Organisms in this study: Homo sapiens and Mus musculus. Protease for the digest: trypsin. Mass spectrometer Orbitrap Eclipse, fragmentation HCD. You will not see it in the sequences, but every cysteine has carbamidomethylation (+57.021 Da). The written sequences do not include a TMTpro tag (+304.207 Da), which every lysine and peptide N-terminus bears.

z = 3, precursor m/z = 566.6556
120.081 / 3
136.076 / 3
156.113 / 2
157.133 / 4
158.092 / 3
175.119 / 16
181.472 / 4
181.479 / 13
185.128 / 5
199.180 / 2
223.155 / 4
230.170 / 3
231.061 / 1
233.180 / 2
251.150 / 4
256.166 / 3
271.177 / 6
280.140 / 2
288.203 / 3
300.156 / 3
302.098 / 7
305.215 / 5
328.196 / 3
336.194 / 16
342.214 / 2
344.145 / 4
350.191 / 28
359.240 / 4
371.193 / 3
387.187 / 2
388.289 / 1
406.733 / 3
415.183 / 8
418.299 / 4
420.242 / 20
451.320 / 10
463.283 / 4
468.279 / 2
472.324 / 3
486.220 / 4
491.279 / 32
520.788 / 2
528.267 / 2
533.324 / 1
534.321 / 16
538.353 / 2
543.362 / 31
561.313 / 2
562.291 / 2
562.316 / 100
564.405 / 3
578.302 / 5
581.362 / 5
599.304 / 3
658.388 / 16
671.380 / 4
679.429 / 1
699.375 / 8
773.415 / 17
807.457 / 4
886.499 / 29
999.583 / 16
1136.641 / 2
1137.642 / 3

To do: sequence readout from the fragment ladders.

The 3+ precursor ion, m/z 566.6556, has neutral mass 1696.945 Da.

y series | from C-terminus | start H2O + H+ (19.018):
y1 175.119: +156.101 = R
y2 288.203: +113.084 = L/I
y3 359.240: +71.037 = A
y4 472.324: +113.084 = L/I
y5 543.362: +71.038 = A
y6 658.388: +115.026 = D
y7 773.415: +115.027 = possibly D
y8 886.499: +113.084 = L/I
y9 999.583: +113.084 = L/I
y10 1136.641: +137.058 = H
Going from the last y ion to the whole peptide (MH+): 561.31 = a gap that fits A + W, or E + Q, after taking off the terminal +304.21 (order open)

b ions, from the N-terminus, starting at a proton (1.007):
b1 420.242: +419.235 = D with the terminal +304.21
b2 491.279: +71.037 = A
b3 562.316: +71.037 = A
b4 699.375: +137.059 = H

Reading, N- to C-terminus: DAAHLL[115.027]DALALR (unresolved stretches are given as masses). Each L may be isoleucine.

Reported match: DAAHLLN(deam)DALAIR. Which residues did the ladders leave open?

N(deam) accounts for the 115.027 gap (calc. 115.027).
Total: 1696.943 Da calculated, 1696.945 Da from the precursor.

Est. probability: 0.99
Annotated peaks: {"157.133": "AL-CO internal", "158.092": "y1-NH3", "175.119": "y1", "185.128": "AL internal", "223.155": "HL-CO internal", "231.061": "N(deam)D internal", "251.150": "HL internal", "256.166": "ALA internal", "271.177": "y2-NH3", "280.140": "AAH internal", "288.203": "y2", "300.156": "DAL internal", "302.098": "N(deam)DA internal", "305.215": "whole tag", "342.214": "y3-NH3", "344.145": "LN(deam)D internal", "350.191": "b4^2", "359.240": "y3", "371.193": "DALA internal", "406.733": "b5^2", "415.183": "LN(deam)DA internal", "420.242": "b1", "472.324": "y4", "491.279": "b2", "520.788": "b7^2", "534.321": "a3", "543.362": "y5", "562.316": "b3", "578.302": "b8^2", "658.388": "y6", "671.380": "a4", "699.375": "b4", "773.415": "y7", "886.499": "y8", "999.583": "y9", "1136.641": "y10", "1137.642": "y10+i"}